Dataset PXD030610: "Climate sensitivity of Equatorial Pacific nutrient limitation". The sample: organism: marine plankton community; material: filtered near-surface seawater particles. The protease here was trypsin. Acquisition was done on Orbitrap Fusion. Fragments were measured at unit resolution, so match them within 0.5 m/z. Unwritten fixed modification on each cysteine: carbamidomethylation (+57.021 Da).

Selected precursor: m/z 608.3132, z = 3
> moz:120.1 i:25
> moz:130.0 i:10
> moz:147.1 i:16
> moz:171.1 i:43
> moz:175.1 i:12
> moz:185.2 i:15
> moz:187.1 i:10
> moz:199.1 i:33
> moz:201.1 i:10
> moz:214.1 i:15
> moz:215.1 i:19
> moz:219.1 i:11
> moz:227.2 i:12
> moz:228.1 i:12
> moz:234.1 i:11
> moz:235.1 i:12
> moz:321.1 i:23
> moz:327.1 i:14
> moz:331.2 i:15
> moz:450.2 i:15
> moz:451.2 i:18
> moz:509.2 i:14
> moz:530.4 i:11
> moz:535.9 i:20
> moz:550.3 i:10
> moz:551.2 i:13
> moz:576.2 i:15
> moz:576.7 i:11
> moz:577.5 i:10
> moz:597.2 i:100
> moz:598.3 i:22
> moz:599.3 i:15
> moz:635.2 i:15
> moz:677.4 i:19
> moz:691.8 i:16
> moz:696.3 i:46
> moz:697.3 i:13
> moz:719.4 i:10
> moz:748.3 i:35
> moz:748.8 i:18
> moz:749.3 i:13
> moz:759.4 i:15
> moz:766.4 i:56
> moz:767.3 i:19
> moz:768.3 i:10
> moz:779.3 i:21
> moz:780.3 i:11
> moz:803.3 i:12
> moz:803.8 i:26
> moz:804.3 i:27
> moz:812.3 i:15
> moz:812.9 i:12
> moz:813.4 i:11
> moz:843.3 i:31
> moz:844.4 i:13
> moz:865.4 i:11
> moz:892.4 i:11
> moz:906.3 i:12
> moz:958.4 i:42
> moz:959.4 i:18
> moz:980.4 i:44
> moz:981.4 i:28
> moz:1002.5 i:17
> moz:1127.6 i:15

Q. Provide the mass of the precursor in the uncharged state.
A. 1821.918 Da, obtained as 3 × (m/z − 1.00728).

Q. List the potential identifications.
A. VPTPNVSAVDFVFESSK (confident, 99%)

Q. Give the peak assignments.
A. y1 (147.1), y2 (234.1), y3 (321.1), y4 (450.2), y5 (597.2), y6 (696.3), y7 (843.3), y8 (958.4), b5 (509.2), b8 (766.4), b9 (865.4), b10 (980.4), b11 (1127.6), y1-NH3 (130.0), b7-H2O (677.4), b8-H2O (748.3), immonium F (120.1), y5 isotope (598.3), y6 isotope (697.3), b8 isotope (767.3), y7 isotope (844.4), y8 isotope (959.4), b10 isotope (981.4)

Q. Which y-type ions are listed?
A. y1, y2, y3, y4, y5, y6, y7 and y8.